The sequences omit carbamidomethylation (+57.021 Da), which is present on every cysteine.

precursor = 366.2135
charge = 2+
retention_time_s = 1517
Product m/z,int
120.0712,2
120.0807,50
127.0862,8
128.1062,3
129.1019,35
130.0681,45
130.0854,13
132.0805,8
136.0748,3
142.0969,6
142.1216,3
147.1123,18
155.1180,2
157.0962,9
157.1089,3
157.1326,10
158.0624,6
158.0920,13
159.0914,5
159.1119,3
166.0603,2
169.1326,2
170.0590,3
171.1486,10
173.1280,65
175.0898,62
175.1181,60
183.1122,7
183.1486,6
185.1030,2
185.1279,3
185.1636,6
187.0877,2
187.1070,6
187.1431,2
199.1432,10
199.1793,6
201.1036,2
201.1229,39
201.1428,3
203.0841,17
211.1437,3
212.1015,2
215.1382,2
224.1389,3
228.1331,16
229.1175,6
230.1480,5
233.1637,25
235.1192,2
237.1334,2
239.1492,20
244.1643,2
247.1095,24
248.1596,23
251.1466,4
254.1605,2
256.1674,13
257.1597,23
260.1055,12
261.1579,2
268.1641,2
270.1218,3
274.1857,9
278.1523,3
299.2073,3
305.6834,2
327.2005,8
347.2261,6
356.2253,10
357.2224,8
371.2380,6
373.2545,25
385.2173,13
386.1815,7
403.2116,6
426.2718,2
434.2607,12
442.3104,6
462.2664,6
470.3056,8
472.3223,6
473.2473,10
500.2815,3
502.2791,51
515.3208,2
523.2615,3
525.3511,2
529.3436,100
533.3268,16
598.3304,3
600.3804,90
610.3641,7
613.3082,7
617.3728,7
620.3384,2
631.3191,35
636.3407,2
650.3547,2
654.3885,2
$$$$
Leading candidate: MAGIAIR (favoured, 70%)
Observed mass: 730.412 Da
Peak assignments: 157.1089 (y(1)-H2O+), 158.0920 (y(1)-NH3+), 175.0898 (a(2)+), 175.1181 (y(1)+), 203.0841 (b(2)+), 260.1055 (b(3)+), 472.3223 (y(4)+), 529.3436 (y(5)+), 600.3804 (y(6)+)

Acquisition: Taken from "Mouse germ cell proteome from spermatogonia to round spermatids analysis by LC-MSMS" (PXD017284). Biological source: Mus musculus. Sample conditions: material: male germ cells; fraction: fraction 5. For digestion, trypsin was used. Spectra were acquired by HCD fragmentation; the instrument was Q Exactive HF.